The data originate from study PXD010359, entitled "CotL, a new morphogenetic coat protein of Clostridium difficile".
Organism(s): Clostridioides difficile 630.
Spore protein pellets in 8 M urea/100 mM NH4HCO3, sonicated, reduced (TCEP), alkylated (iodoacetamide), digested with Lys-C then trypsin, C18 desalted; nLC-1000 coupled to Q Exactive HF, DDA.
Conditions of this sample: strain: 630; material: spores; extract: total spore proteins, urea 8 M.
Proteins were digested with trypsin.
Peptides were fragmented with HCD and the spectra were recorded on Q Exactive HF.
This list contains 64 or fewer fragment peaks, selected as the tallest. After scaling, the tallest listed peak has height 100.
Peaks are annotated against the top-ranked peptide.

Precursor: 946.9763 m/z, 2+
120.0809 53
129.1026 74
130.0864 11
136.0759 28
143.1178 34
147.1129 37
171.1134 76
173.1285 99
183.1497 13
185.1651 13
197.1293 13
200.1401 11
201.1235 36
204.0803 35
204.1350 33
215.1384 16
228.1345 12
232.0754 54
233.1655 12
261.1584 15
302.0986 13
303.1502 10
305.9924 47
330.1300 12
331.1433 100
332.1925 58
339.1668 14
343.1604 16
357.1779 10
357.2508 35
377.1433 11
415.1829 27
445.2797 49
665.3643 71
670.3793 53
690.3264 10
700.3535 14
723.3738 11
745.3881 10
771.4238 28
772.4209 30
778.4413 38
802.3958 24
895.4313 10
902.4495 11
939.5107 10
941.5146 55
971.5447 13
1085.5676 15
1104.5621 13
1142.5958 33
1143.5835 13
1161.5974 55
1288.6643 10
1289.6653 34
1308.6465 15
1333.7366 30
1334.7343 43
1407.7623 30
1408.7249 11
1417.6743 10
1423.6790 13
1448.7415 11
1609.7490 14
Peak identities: imm F 120.0809; y1-H2O 129.1026; y1-NH3 130.0864; imm Y 136.0759; a2 143.1178; y1 147.1129; b2 171.1134; y2 204.1350; internal GED 302.0986; y4 332.1925; internal LGED 415.1829; y5 445.2797; y7 665.3643; y8 778.4413; y9 941.5146; y10 1104.5621; y11 1161.5974; y12 1308.6465; y13 1423.6790; y15 1609.7490
Candidates:
#1 VALGEDFGYYLGYLGAGK (prob. 99%)
PTMs: none; Theoretical neutral mass: 1891.9356 Da; Precursor error: +1.3 ppm; Explained intensity: 42%; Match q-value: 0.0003; Residues the ladder does not order: V1-A2, G4-E5, G12-Y13, G15-A16